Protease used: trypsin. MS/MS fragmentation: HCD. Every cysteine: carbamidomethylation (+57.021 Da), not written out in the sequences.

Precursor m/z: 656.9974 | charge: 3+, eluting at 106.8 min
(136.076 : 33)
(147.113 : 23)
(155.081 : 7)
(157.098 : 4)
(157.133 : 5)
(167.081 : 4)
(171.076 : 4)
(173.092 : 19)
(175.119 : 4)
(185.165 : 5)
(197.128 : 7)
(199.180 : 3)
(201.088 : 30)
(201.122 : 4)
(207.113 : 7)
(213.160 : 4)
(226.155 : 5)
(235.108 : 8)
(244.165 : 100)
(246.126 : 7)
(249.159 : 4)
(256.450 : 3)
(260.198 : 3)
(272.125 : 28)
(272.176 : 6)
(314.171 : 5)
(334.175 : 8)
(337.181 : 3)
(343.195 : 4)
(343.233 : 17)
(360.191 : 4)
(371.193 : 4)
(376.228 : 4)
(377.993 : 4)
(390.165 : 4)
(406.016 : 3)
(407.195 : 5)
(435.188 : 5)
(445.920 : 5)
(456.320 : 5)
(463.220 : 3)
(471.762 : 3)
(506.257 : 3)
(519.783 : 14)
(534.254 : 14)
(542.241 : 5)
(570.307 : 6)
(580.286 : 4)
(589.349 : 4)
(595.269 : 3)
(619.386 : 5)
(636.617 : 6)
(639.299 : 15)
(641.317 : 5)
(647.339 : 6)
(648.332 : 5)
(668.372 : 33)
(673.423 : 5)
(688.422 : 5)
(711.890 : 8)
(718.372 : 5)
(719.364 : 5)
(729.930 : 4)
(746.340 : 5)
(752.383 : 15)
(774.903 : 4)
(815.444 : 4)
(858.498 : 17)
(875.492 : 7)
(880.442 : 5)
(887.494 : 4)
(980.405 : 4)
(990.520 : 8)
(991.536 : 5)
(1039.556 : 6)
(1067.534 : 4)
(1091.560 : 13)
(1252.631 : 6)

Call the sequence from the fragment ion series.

Precursor m/z 656.9974 at 3+ works out to 1967.970 Da neutral mass.

y ladder, read from the C-terminal end, beginning with water plus a proton (19.018):
y1 147.113: +128.095 = K
y2 244.165: +97.052 = P
y3 343.233: +99.068 = V
y4 456.320: +113.087 = L/I
y5 619.386: +163.066 = Y
y7 875.492: +256.106 = a gap consistent with Q + Q
y8 990.520: +115.028 = D
y9 1091.560: +101.040 = T
From the final y ion to the whole peptide (MH+): 877.42 = residues left unassigned

b-ion ladder, read starting at the N-terminus, from a single proton (1.007):
b2 201.088: +200.081 = a gap that could be A + E
b3 272.125: +71.037 = A
b4 435.188: +163.063 = Y
b5 534.254: +99.066 = V
b6 647.339: +113.085 = L/I
b7 718.372: +71.033 = A

The complement of y 1091.560 lies 160.05 from b 718.372: C(+57.02)

Partial sequence: [200.081 Da]AYVLACTD[256.106 Da]YLVPK. Read L as L or I.

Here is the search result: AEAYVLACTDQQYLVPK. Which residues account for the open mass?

- AE: calculated 200.080, observed 200.081
- QQ: calculated 256.117, observed 256.106
The peptide's calculated mass is 1967.966 Da.

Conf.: almost certain, 99%
Identified fragments:
ion	m/z
y2	244.17
imm. Y	136.08
b2	201.09
b3	272.13
y1	147.11
a2	173.09
y3	343.23
b5	534.25
y9	1091.56
AY internal	235.11
AYV internal	334.18
y8	990.52
y7	875.49
VP internal	197.13
AY-CO internal	207.11
b6	647.34
y4	456.32
a4	407.20
y2-H2O	226.16
y5	619.39
b4	435.19
VL-CO internal	185.17
b7	718.37
VL internal	213.16
EAYV internal	463.22
a5	506.26